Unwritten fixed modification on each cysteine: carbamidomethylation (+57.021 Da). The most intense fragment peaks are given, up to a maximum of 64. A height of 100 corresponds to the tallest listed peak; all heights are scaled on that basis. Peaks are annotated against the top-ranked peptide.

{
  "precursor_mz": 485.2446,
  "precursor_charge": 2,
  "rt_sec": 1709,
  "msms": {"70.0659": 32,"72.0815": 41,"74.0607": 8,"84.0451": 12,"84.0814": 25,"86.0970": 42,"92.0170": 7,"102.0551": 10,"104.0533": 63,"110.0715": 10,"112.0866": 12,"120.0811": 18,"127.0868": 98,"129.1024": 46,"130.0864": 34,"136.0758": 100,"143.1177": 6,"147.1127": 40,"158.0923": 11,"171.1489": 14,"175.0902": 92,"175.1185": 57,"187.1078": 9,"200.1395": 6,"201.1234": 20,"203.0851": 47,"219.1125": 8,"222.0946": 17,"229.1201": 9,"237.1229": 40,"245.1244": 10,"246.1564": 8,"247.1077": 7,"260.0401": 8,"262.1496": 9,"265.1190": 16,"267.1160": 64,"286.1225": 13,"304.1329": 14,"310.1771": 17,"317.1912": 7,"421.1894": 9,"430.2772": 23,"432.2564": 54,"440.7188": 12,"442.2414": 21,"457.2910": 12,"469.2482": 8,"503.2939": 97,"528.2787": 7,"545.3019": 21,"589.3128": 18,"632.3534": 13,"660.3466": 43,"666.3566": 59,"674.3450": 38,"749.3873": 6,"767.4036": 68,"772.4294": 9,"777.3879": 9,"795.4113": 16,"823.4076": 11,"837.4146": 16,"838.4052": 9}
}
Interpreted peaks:
175.1185	y1 +R
262.1496	y2 +S
432.2564	y4 +GI
503.2939	y5 +A
666.3566	y6 +Y
767.4036	y7 +T
203.0851	b2 +AM
304.1329	b3 +T
158.0923	y1-NH3
245.1244	y2-NH3
749.3873	y7-H2O
440.7188	y8-H2O(2+)
286.1225	b3-H2O
175.0902	a2
201.1234	internal-IS
237.1229	internal-TY-CO
247.1077	internal-TY-H2O
265.1190	internal-TY
74.0607	immonium T
86.0970	immonium L/I
104.0533	immonium M
112.0866	immonium R-NH3
136.0758	immonium Y
Sequences that fit: {"AMTYAGISR": "99%"}
Modified residues: none
Chemical formula: C41H68N12O13S
Calculated monoisotopic mass: 968.4750 Da
Precursor mass error: -0.3 ppm
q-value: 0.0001
Taxon: Frankia alni
Residues the ladder does not order: A1-M2, G6-I7
Looks chimeric with: GRLDFAYK, charge 2, m/z 485.26; its peaks: y1 147.1127, y2 310.1771, b4 442.2414, y4 528.2787, b5 589.3128, b6 660.3466, b7 823.4076

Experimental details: The sample was obtained from Frankia alni ACN14a. Sample details: strain: ACN14a. The peptides result from digestion with trypsin. Instrument of acquisition: Q Exactive.